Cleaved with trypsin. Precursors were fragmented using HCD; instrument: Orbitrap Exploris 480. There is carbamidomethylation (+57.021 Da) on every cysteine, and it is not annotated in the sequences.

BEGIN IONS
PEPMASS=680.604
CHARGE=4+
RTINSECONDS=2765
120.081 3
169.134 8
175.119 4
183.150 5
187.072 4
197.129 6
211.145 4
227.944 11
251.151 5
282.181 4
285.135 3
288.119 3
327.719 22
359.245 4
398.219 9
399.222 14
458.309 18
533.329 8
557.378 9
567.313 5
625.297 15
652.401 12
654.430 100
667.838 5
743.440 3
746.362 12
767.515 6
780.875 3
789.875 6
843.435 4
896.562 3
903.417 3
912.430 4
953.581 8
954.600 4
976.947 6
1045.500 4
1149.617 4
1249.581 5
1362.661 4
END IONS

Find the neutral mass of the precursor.
Take the m/z, subtract 1.00728, multiply what remains by 4, and you get 2718.387 Da.

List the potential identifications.
KTFSHELSDFGLESSTGEIPVVAIR
Match probability: 99%
Other possibilities: none

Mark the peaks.
120.081 (Imm-F) | 169.134 (int(PV-CO)) | 175.119 (y1) | 183.150 (int(IP-CO)) | 187.072 (int(GE)) | 197.129 (int(PV)) | 211.145 (int(IP)) | 288.119 (int(TGE)) | 327.719 (y6 2+) | 359.245 (y3) | 458.309 (y4) | 557.378 (y5) | 625.297 (b11 2+) | 654.430 (y6) | 746.362 (b13 2+) | 767.515 (y7) | 780.875 (b14-H2O 2+) | 789.875 (b14 2+) | 843.435 (b7) | 896.562 (y8) | 903.417 (b17-H2O 2+) | 912.430 (b17 2+) | 953.581 (y9) | 976.947 (b18 2+) | 1045.500 (b9) | 1249.581 (b11) | 1362.661 (b12)

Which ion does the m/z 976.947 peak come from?
For m/z 976.947, the assignment is b18 2+: the first 18 residues (KTFSHELSDFGLESSTGE), charge 2+.

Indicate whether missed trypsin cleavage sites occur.
Count: 1. Location: after K1.

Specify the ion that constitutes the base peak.
Identity of m/z 654.430: y6 - the last 6 residues (PVVAIR), charge 1+.

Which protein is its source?
Protein disulfide-isomerase (Pdia3, A0AAX6R4P4, Heterocephalus glaber), residues 328 to 352; it is shared, with other genes numbering 1.